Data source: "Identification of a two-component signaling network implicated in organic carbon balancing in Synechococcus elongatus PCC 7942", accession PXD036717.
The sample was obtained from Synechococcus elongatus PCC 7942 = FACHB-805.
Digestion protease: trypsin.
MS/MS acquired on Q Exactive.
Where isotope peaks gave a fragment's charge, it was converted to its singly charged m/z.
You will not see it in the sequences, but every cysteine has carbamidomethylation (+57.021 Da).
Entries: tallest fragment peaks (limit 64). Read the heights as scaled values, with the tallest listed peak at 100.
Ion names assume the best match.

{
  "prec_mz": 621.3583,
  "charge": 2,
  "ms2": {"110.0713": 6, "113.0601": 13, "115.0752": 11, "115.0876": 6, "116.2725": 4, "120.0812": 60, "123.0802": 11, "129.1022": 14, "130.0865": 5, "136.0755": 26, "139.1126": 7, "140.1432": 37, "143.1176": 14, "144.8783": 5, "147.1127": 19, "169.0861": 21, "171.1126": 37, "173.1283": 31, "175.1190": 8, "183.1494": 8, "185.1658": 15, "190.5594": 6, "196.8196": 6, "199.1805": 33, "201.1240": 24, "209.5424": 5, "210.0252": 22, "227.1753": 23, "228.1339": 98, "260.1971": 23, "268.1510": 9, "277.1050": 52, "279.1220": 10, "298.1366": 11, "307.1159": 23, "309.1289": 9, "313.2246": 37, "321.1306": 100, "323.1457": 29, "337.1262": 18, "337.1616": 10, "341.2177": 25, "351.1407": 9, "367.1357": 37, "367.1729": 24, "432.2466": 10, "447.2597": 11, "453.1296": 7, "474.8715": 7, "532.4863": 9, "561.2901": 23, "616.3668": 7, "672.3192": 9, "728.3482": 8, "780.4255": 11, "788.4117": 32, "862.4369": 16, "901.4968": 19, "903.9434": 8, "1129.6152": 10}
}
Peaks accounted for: 147.11 y1 +K | 260.20 y2 +L | 432.25 y4 +GD | 561.29 y5 +E | 788.41 y7 +VQ | 901.50 y8 +L | 171.11 b2 +LG | 228.13 b3 +G | 341.22 b4 +L | 129.10 y1-18 | 130.09 y1-17 | 672.32 y6-17 | 143.12 a2 | 313.22 a4
Candidates:
1. LGGLLVQEGDLK, confident
PTMs: none | Molecular formula: C55H96N14O18 | Mass error: -0.5 ppm | Backbone bonds with an ion: 8 of 11 | From protein: TPR repeat-containing protein Synpcc7942_0270 (Synpcc7942_0270, P42460) | Stretches of unproven order: L1-G2, V6-Q7, G9-D10